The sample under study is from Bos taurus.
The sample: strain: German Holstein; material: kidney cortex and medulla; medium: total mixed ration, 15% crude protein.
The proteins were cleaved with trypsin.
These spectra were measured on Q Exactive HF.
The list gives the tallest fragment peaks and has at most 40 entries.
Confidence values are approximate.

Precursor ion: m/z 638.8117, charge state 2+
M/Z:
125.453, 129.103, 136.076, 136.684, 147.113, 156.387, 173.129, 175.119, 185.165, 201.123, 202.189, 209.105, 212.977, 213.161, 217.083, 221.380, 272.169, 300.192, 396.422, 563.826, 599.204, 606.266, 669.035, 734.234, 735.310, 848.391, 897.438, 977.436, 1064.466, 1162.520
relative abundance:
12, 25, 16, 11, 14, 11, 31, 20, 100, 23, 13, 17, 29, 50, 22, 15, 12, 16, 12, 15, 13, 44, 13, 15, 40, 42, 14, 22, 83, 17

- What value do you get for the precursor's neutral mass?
  M = (m/z − 1.00728) × 2 = 1275.609 Da.

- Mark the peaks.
  int. LS-CO at 173.13; y1 at 175.12; a2 at 185.17; int. LS at 201.12; b2 at 213.16; int. SE at 217.08; b3 at 300.19; y4 at 606.27; y5 at 735.31; y6 at 848.39; y7 at 977.44; y8 at 1064.47

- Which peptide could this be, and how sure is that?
  1. VLSELEC[+71.0371]QER (99%)